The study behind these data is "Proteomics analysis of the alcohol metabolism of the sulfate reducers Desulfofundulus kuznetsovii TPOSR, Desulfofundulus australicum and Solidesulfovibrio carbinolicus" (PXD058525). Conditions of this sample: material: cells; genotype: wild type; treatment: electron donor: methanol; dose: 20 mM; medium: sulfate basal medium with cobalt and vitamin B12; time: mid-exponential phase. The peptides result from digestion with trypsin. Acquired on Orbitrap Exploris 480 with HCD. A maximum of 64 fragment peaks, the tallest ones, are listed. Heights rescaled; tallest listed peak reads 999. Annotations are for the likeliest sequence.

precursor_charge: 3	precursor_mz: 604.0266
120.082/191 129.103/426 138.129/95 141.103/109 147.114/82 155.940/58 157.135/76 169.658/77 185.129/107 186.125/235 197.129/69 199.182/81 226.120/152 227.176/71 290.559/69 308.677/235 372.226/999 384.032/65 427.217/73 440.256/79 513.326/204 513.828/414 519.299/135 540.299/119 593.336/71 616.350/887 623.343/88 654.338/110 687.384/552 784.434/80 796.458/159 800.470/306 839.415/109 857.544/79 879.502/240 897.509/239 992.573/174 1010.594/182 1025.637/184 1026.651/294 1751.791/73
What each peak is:
  147.114 y1
  372.226 y3
  519.299 y4
  616.350 y5
  308.677 y5 2+
  687.384 y6
  800.470 y7
  186.125 b2
  796.458 b8
  897.509 b9
  1010.594 b10
  129.103 y1-H2O
  879.502 b9-H2O
  440.256 b9-H2O 2+
  157.135 int(LA-CO)
  185.129 int(LA)
  199.182 int(LL-CO)
  226.120 int(PQ)
  227.176 int(LL)
  120.082 imm(F)
Proposed sequence: GKPLSELATLLAPFPQK - confident
Order taken from the database: G1-K2, P3-A8, P15-Q16